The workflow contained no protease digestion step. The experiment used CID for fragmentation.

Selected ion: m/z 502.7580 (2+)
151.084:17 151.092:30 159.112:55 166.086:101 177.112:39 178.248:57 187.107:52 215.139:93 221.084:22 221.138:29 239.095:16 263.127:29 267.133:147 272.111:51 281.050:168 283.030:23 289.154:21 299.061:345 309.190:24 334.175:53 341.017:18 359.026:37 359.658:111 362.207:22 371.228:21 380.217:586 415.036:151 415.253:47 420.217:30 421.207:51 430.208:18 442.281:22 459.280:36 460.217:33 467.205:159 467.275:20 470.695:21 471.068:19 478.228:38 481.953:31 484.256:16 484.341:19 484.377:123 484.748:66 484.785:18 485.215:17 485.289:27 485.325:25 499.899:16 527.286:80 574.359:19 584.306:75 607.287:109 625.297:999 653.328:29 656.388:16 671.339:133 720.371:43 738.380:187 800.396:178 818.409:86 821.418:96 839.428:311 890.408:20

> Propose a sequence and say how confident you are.
  SVFSGFLTF	99%

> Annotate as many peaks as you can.
  625.297 b6
  380.217 y3
  839.428 b8
  738.380 b7
  800.396 y7-H2O
  267.133 y2
  671.339 y6
  607.287 b6-H2O
  166.086 y1
  821.418 b8-H2O
  215.139 int(LT)
  818.409 y7
  527.286 y4
  584.306 y5
  159.112 a2
  334.175 b3
  187.107 b2
  421.207 b4
  720.371 b7-H2O
  478.228 b5
  460.217 b5-H2O
  653.328 y6-H2O
  362.207 y3-H2O

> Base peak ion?
m/z 625.297 represents b6, namely the first 6 residues (SVFSGF), charge 1+.

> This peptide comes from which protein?
Probable phospholipid-transporting ATPase IM (ATP8B4, Q8TF62), residues 319 to 327.